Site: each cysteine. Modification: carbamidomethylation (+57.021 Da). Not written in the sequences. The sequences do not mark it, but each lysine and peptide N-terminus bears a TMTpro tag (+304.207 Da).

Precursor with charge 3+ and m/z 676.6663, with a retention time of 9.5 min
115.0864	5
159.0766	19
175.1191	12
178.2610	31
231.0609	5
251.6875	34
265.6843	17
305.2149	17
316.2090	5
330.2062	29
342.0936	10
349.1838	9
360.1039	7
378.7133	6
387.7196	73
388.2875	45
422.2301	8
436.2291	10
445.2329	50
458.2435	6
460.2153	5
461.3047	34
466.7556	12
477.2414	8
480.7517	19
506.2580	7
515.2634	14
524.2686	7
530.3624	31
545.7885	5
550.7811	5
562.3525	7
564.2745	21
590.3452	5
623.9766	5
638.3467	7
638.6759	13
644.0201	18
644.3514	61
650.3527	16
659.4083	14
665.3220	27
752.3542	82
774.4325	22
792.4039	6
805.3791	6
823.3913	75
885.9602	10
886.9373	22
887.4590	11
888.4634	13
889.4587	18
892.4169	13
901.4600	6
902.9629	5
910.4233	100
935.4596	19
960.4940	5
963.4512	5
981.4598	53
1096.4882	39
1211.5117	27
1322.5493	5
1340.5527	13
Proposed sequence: QM(ox)ENSASESASARPSR (confidence 90%)
Modifications: oxidation on M2
Formula: C73[13C]7H135N25[15N]2O32S
Monoisotopic mass: 2026.9663 Da
Precursor mass error: +5.3 ppm
Bonds covered: 5 of 15
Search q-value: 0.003
Source protein: E3 ubiquitin-protein ligase RLIM (Rlim, Q9WTV7)
Protein positions: 174-189
Species: Mus musculus
Precursor neutral mass: 2026.977 Da
Ion assignments:
175.12	y1 +R
960.49	y9
480.75	y9^2+
524.27	y10^2+ +S
823.39	b4
910.42	b5 +S
981.46	b6 +A
515.26	y10-H2O^2+
550.78	y11-H2O^2+
805.38	b4-H2O
892.42	b5-H2O
963.45	b6-H2O
305.21	whole tag

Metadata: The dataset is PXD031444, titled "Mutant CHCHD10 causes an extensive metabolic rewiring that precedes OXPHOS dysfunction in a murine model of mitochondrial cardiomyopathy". The biological material was derived from Mus musculus. Recorded for this sample: material: heart. Proteins were subjected to digestion with trypsin. Instrument: Orbitrap Fusion Lumos, HCD.